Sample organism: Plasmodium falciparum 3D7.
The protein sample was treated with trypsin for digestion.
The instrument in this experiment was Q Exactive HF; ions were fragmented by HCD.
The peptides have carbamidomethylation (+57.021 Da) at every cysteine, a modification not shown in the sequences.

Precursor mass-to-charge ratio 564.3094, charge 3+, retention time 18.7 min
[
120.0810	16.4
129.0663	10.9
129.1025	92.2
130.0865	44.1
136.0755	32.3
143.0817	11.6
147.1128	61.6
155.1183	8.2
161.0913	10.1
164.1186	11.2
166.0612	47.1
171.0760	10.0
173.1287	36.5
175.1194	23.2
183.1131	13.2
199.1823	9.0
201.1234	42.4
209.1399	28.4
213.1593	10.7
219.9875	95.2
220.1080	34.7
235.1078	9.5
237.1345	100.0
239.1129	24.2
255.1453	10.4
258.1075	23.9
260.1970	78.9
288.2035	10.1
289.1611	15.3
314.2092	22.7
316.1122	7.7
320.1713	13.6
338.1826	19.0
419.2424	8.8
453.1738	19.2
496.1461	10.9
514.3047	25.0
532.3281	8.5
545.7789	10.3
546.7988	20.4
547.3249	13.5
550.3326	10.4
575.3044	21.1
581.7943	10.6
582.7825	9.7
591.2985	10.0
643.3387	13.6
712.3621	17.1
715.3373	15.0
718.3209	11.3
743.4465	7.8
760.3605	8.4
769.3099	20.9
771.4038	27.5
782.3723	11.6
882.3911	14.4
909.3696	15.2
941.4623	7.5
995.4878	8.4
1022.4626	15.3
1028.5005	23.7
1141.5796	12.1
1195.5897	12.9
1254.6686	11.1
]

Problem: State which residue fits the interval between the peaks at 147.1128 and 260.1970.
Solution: The peaks are 113.0842 apart, matching leucine or isoleucine (L/I) with residue mass 113.0841.

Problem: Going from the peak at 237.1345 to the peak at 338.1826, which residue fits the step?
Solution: Gap: 101.0481 | Match: threonine (T) | Residue mass: 101.0477

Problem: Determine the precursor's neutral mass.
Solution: The value is 1689.906 Da, the product of (m/z − 1.00728) and 3.

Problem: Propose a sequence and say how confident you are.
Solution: {"VHTVLISTQHAEDIK": "99%"}

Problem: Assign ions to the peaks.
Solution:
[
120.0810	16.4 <none>
129.0663	10.9 <none>
129.1025	92.2 <y1-H2O>
130.0865	44.1 <y1-NH3>
136.0755	32.3 <none>
143.0817	11.6 <none>
147.1128	61.6 <y1>
155.1183	8.2 <none>
161.0913	10.1 <none>
164.1186	11.2 <none>
166.0612	47.1 <none>
171.0760	10.0 <none>
173.1287	36.5 <none>
175.1194	23.2 <none>
183.1131	13.2 <none>
199.1823	9.0 <none>
201.1234	42.4 <none>
209.1399	28.4 <a2>
213.1593	10.7 <none>
219.9875	95.2 <none>
220.1080	34.7 <none>
235.1078	9.5 <none>
237.1345	100.0 <b2>
239.1129	24.2 <none>
255.1453	10.4 <none>
258.1075	23.9 <none>
260.1970	78.9 <y2>
288.2035	10.1 <none>
289.1611	15.3 <none>
314.2092	22.7 <int TVL>
316.1122	7.7 <int AED>
320.1713	13.6 <b3-H2O>
338.1826	19.0 <b3>
419.2424	8.8 <b4-H2O>
453.1738	19.2 <int HAED>
496.1461	10.9 <none>
514.3047	25.0 <none>
532.3281	8.5 <b5-H2O>
545.7789	10.3 <none>
546.7988	20.4 <none>
547.3249	13.5 <none>
550.3326	10.4 <b5>
575.3044	21.1 <y5>
581.7943	10.6 <none>
582.7825	9.7 <none>
591.2985	10.0 <none>
643.3387	13.6 <none>
712.3621	17.1 <y6>
715.3373	15.0 <none>
718.3209	11.3 <none>
743.4465	7.8 <none>
760.3605	8.4 <none>
769.3099	20.9 <none>
771.4038	27.5 <none>
782.3723	11.6 <none>
882.3911	14.4 <none>
909.3696	15.2 <none>
941.4623	7.5 <y8>
995.4878	8.4 <none>
1022.4626	15.3 <none>
1028.5005	23.7 <y9>
1141.5796	12.1 <y10>
1195.5897	12.9 <none>
1254.6686	11.1 <y11>
]